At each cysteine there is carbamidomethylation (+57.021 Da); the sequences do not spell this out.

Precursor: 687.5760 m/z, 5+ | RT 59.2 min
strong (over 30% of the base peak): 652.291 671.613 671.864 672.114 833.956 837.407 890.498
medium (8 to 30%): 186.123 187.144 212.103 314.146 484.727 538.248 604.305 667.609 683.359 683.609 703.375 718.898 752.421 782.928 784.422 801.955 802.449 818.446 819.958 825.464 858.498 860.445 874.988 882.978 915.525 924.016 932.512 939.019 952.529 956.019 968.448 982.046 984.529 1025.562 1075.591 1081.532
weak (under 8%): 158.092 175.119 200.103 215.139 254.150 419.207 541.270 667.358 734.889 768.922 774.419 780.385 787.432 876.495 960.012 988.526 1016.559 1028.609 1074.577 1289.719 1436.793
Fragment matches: {"768.922": "y14++", "825.464": "y15++", "882.978": "y16++", "932.512": "y17++", "982.046": "y18++", "1025.562": "y19++", "787.432": "y22+++", "215.139": "b2", "1074.577": "b10", "1016.559": "y19-H2O++", "254.150": "b3-H2O", "187.144": "a2"}
Top candidate: LTGMAFRVPTPNVSVVDLTVRLGKGASYDEIK - 90%
Modifications: none; Monoisotopic mass: 3432.8439 Da; Share of listed intensity explained: 13%; Protein match: Glyceraldehyde-3-phosphate dehydrogenase 2 (Gapdh2, P07487); Protein positions: 225-256; Organism: Drosophila melanogaster; Order taken from the database: L1-T2, G3-T10, P11-V13, T19-K32
Probably mixed in: NAQLAQFNFILVVGDKER (3+), giving y1 175.119, b3 314.146, y5 604.305, y6 703.375, y8 915.525, y9 1028.609, y11 1289.719, y12 1436.793

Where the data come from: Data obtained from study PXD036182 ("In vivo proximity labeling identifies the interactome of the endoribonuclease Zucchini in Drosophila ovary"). The sample comes from Drosophila melanogaster. Conditions of this sample: material: ovary; genotype: transgenic Zucchini-TurboID; treatment: bait: Zucchini-TurboID; extract: streptavidin-enriched biotinylated peptides. The enzyme used for digestion was trypsin. The measurements used Orbitrap Eclipse as the mass spectrometer and HCD for fragmentation.